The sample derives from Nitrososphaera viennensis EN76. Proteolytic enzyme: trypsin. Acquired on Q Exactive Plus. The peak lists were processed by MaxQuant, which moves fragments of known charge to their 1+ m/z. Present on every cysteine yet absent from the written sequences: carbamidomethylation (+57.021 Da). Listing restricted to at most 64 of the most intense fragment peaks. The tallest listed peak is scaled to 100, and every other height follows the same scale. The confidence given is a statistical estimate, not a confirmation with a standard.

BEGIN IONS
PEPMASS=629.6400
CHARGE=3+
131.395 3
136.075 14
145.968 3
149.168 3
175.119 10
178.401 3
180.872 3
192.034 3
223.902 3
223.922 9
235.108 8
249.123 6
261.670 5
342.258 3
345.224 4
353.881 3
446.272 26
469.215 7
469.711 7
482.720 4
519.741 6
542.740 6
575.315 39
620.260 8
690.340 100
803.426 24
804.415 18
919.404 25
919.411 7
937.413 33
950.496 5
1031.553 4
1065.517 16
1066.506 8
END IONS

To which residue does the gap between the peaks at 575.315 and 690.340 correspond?
The gap equals 115.025 and corresponds to aspartate (D), which has a residue mass of 115.027.

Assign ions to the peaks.
175.12 y1; 345.22 y3; 446.27 y4; 575.32 y5; 690.34 y6; 803.43 y7; 950.50 y8; 1065.52 y9; 937.41 b8; 469.22 b8++; 542.74 b9++; 620.26 b5-H2O; 919.40 b8-H2O; 249.12 a2

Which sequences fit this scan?
EFHSHAIDFLDETAVR
P(correct): 0.99

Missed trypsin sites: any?
Missed cleavages: none.

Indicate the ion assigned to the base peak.
m/z 690.340 is labelled y6, which refers to the last 6 residues (DETAVR), charge 1+.

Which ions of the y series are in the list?
y1, y3, y4, y5, y6, y7, y8 and y9.